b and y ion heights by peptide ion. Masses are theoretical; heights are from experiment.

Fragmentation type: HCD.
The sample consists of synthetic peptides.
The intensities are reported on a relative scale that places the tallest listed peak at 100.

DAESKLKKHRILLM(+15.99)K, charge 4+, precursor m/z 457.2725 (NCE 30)
147.113	9	y1
187.071	28	b2
294.148	2	y2
309.525	1	y7³⁺
316.114	3	b3
352.223	3	y8³⁺
394.922	1	y9³⁺
395.254	2	y6²⁺
432.616	3	y10³⁺
450.761	2	b8²⁺
463.784	14	y7²⁺
475.315	6	y11³⁺
504.325	60	y12³⁺
511.647	3	b13³⁺
527.831	10	y8²⁺
547.340	100	y13³⁺
560.659	4	b14³⁺
571.019	31	y14³⁺
591.879	6	y9²⁺
648.421	8	y10²⁺
712.468	1	y11²⁺
755.984	1	y12²⁺

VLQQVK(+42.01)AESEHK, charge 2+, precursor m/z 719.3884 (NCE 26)
147.113	10	y1
213.160	26	b2
284.172	20	y2
341.218	31	b3
413.214	6	y3
435.719	3	y7²⁺
469.277	31	b4
500.246	25	y4
549.283	11	y9²⁺
568.345	20	b5
613.312	79	y10²⁺
629.289	21	y5
669.854	48	y11²⁺
700.326	59	y6
738.451	15	b6
809.488	4	b7
870.432	100	y7
938.531	8	b8
969.500	53	y8
1097.559	66	y9
1225.617	29	y10
1291.664	10	b11
1338.701	2	y11

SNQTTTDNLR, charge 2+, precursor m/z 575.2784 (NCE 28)
175.119	15	y1
202.082	24	b2
330.141	18	b3
402.246	10	y3
431.188	14	b4
474.741	22	y8²⁺
517.273	20	y4
531.762	10	y9²⁺
618.321	41	y5
719.368	85	y6
820.416	100	y7
948.474	37	y8

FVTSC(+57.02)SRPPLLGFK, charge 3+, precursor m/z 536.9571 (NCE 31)
147.113	8	y1
247.144	11	b2
294.181	5	y2
348.192	1	b3
351.203	9	y3
464.287	4	y4
587.824	8	y10²⁺
631.340	16	y11²⁺
681.864	100	y12²⁺
731.398	18	y13²⁺
771.476	8	y7
1174.640	2	y10

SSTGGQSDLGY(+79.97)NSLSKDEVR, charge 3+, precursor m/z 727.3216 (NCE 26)
175.071	10	b2
175.119	3	y1
274.187	7	y2
276.119	2	b3
367.196	2	y6²⁺
390.162	2	b5
403.230	3	y3
467.254	2	y8²⁺
518.221	5	b6
524.275	2	y9²⁺
605.253	3	b7
645.790	5	y10²⁺
674.301	32	y11²⁺
720.279	2	b8
730.843	30	y12²⁺
733.384	7	y6
788.356	29	y13²⁺
831.872	100	y14²⁺
895.901	9	y15²⁺
924.412	45	y16²⁺
933.500	1	y8
952.923	97	y17²⁺
953.889	6	b18²⁺
1003.447	42	y18²⁺
1046.963	2	y19²⁺

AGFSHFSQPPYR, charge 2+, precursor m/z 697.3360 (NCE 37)
129.066	3	b2
175.119	21	y1
276.134	6	b3
324.150	2	b6²⁺
338.182	2	y2
363.166	4	b4
435.235	10	y3
500.225	18	b5
516.257	27	y8²⁺
532.288	77	y4
559.773	4	y9²⁺
633.307	2	y10²⁺
647.294	8	b6
660.346	13	y5
661.817	2	y11²⁺
734.326	3	b7
747.378	77	y6
862.384	4	b8
894.447	100	y7
1031.506	24	y8
1118.538	15	y9
1265.606	1	y10

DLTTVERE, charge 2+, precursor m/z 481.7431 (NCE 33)
148.060	9	y1
229.118	39	b2
304.162	14	y2
317.164	2	y5²⁺
330.166	9	b3
367.688	1	y6²⁺
408.217	1	b7²⁺
431.214	1	b4
433.204	30	y3
532.273	52	y4
633.320	69	y5
734.368	100	y6

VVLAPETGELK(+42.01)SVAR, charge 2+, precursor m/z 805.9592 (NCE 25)
199.144	17	b2
246.156	1	y2
312.228	36	b3
383.265	20	b4
432.257	4	y4
602.362	3	y5
614.830	77	y11²⁺
650.349	24	y12²⁺
706.891	8	y13²⁺
715.446	3	y6
756.425	1	y14²⁺
844.489	2	y7
901.510	8	y8
1002.558	8	y9
1131.600	3	y10
1228.653	100	y11
1299.690	12	y12
1412.774	7	y13